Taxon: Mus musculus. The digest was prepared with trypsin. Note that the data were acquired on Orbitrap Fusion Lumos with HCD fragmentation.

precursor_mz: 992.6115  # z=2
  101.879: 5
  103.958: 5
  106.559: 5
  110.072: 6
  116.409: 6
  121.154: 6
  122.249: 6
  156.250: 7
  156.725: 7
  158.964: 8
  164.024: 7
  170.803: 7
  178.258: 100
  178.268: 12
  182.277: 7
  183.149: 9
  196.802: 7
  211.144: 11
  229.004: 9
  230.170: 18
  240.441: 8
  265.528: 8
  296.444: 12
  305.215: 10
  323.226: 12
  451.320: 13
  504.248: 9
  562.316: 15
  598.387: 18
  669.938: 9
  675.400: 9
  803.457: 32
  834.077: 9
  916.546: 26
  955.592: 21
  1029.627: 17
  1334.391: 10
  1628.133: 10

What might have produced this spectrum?
[+304.2071]-EQLQLLPLFFK[+304.2071] (firm)

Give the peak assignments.
451.320 is y1+ | 598.387 is y2+ | 955.592 is y5+ | 562.316 is b2+ | 675.400 is b3+ | 803.457 is b4+ | 916.546 is b5+ | 1029.627 is b6+ | 305.215 is cleaved tag

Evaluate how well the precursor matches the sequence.
m/z calculated: 992.6100. Resulting error: +1.5 ppm.